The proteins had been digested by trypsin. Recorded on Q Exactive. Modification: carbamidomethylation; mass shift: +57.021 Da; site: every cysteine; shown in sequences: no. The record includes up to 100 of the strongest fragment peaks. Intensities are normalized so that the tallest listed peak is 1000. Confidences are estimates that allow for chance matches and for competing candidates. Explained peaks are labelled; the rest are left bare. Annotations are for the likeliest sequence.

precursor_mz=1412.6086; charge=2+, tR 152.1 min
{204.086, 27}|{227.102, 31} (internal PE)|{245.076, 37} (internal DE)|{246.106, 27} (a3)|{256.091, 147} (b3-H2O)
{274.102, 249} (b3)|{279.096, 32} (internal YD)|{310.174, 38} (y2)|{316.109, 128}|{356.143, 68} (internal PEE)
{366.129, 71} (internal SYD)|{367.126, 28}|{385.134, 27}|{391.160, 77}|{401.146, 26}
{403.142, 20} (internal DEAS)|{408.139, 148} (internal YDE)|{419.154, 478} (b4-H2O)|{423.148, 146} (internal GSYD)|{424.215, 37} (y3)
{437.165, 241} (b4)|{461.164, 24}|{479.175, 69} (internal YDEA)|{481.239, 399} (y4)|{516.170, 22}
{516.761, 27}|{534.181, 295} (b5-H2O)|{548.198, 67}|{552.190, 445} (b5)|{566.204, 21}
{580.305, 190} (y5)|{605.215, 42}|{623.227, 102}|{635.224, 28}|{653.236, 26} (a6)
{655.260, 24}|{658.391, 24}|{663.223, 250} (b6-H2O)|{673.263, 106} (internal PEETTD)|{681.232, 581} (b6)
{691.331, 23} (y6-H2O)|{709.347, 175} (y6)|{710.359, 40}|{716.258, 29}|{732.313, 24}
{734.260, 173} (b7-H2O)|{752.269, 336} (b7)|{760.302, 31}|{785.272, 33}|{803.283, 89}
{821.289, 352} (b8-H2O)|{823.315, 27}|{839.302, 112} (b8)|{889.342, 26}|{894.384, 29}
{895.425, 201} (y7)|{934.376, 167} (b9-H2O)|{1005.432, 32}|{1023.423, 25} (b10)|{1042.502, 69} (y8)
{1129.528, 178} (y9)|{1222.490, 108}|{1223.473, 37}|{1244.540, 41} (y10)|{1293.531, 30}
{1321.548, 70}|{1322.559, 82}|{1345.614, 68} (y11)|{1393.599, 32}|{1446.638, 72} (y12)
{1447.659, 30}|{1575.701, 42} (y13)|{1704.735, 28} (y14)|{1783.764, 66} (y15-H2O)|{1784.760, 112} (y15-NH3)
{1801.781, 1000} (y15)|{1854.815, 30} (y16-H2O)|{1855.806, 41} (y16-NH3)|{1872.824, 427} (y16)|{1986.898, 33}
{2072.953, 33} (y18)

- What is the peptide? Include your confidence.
  (ac)-SGSYDEASLAPEETTDSFWEVGNYK [firm, 99%]